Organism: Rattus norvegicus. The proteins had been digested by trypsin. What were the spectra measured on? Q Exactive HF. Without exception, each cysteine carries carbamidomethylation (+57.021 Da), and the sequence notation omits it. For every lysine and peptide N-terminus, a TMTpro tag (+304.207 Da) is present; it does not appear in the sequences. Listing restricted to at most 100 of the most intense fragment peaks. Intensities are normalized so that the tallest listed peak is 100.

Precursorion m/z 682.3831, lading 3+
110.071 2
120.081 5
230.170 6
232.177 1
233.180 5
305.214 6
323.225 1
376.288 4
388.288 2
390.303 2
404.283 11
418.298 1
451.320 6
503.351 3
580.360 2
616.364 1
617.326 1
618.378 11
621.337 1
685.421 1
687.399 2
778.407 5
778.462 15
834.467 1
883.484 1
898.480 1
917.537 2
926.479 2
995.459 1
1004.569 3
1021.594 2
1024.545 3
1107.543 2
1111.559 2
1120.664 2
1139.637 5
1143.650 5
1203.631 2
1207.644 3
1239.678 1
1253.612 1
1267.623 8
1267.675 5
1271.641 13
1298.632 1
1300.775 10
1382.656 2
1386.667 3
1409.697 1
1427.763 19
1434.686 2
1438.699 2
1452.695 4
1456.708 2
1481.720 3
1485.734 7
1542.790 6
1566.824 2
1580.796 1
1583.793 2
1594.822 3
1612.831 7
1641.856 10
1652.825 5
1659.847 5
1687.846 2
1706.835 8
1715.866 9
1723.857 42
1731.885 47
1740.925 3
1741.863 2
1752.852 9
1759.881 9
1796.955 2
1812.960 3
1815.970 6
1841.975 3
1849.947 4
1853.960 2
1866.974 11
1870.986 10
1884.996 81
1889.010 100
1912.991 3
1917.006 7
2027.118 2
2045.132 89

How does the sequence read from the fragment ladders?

The precursor appears at m/z 682.3831 with charge 3+; its neutral mass is 2044.127 Da.

We read the y series from the C-terminus, starting from water plus a proton (19.018):
y1 451.320: +432.302 = K(+304.21)
y2 580.360: +129.040 = E
y4 778.462: +198.102 = possibly P + T
y6 1021.594: +243.132 = possibly R + S
y7 1120.664: +99.070 = V
y9 1427.763: +307.099 = possibly C(+57.02) + F
y10 1542.790: +115.027 = D
y11 1641.856: +99.066 = V
MH+ exceeds the last y ion by 403.28, corresponding to V with the terminal +304.21

Stepping through the b ions from the N-terminus, beginning from a proton (1.007):
b1 404.283: +403.276 = V with the terminal +304.21
b2 503.351: +99.068 = V
b3 618.378: +115.027 = D
b4 778.407: +160.029 = C(+57.02)
b6 1024.545: +246.138 = possibly F + V
b8 1267.675: +243.130 = possibly R + S
b? 1594.822: +327.147 = an unassigned stretch
Subtract the last b ion from the whole peptide (MH+, less water): 432.30 = K(+304.21)

Given the precursor mass, the b ion at 778.407 and the y ion at 1120.664 break bonds that are 147.07 apart: F

These steps get as far as VVDCFV(243.130 Da)(198.102 Da)EK, leaving the gaps open.

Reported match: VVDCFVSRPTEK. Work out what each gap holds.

Gap 243.130 -> SR (243.133)
Gap 198.102 -> PT (198.100)
Its calculated mass is 2044.127 Da, and the precursor gives 2044.127.

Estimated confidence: confident
Assigned peaks: imm. F 120.08 | tag ion 305.21 | a1+ 376.29 | b1+ 404.28 | y1+ 451.32 | b2+ 503.35 | y2+ 580.36 | b3+ 618.38 | b4+ 778.41 | y4+ 778.46 | y5-NH3+ 917.54 | y6-NH3+ 1004.57 | y6+ 1021.59 | b6+ 1024.55 | y7+ 1120.66 | a8+ 1239.68 | b8+ 1267.68 | y9+ 1427.76 | y10+ 1542.79 | a11+ 1566.82 | b11+ 1594.82 | y11+ 1641.86 | p+ 2045.13